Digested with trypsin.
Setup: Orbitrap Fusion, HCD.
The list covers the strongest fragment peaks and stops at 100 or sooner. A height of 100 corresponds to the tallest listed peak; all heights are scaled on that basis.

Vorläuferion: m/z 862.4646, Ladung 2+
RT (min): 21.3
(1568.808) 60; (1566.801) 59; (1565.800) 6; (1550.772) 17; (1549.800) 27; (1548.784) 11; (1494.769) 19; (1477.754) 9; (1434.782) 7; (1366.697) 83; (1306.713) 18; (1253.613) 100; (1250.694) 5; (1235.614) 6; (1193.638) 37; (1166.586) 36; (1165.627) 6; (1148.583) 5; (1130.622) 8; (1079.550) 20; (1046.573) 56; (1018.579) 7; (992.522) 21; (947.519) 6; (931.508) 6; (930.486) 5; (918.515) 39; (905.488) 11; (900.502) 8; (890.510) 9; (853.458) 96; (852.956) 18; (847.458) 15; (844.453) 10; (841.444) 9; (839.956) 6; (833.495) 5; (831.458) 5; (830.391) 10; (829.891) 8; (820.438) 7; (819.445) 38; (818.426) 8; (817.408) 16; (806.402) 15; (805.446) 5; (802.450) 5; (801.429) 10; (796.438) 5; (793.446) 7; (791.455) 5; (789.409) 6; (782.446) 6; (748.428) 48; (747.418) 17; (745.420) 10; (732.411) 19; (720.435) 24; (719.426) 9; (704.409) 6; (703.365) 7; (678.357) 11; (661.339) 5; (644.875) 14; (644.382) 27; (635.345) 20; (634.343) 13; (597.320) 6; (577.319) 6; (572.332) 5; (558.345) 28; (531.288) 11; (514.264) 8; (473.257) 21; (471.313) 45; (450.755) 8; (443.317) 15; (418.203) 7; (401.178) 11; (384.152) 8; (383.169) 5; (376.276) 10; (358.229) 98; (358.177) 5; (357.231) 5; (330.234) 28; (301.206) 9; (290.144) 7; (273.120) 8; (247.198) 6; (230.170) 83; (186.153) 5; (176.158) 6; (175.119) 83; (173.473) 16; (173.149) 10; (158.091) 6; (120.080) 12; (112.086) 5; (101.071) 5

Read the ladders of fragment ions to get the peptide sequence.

Precursor m/z = 862.4646, charge = 2+, neutral mass = 1722.915 Da.

Here is the y series, read from the C-terminus and starting from water plus a proton (19.018):
y1 175.119: +156.101 = R
y2 290.144: +115.025 = D
y3 418.203: +128.059 = Q
y4 531.288: +113.085 = L/I
y5 678.357: +147.069 = F
y7 905.488: +227.131 = maybe A + R, or L/I + N, or Q + V; order not shown
y8 992.522: +87.034 = S
y9 1079.550: +87.028 = S
y10 1166.586: +87.036 = S
y11 1253.613: +87.027 = S
y12 1366.697: +113.084 = L/I
Remainder from the last y ion to MH+: 357.22 = Q with the terminal +229.16

b series | from N-terminus | start H+ (1.007):
b1 358.229: +357.222 = Q with the terminal +229.16
b2 471.313: +113.084 = L/I
b3 558.345: +87.032 = S
b5 732.411: +174.066 = maybe S + S
b6 819.445: +87.034 = S
b7 918.515: +99.070 = V
b8 1046.573: +128.058 = Q
b9 1193.638: +147.065 = F
b10 1306.713: +113.075 = L/I
b11 1434.782: +128.069 = Q
b12 1549.800: +115.018 = D
Step from the last b ion to MH+ less water: 156.11 = R

Calculated mass 1722.910 Da; matched peptide [TMT6plex]-QISSSSVQFLQDR. These steps cannot tell L from I.

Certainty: confident, 99%
Ions assigned: 101.071 imm. Q | 112.086 imm. R-NH3 | 120.080 imm. F | 158.091 y1-NH3 | 175.119 y1 | 230.170 tag ion | 273.120 y2-NH3 | 290.144 y2 | 330.234 a1 | 358.229 b1 | 401.178 y3-NH3 | 418.203 y3 | 443.317 a2 | 471.313 b2 | 514.264 y4-NH3 | 531.288 y4 | 558.345 b3 | 678.357 y5 | 732.411 b5 | 801.429 b6-H2O | 819.445 b6 | 853.458 precursor-H2O++ | 890.510 a7 | 900.502 b7-H2O | 905.488 y7 | 918.515 b7 | 992.522 y8 | 1018.579 a8 | 1046.573 b8 | 1079.550 y9 | 1166.586 y10 | 1193.638 b9 | 1235.614 y11-H2O | 1253.613 y11 | 1306.713 b10 | 1366.697 y12 | 1434.782 b11 | 1549.800 b12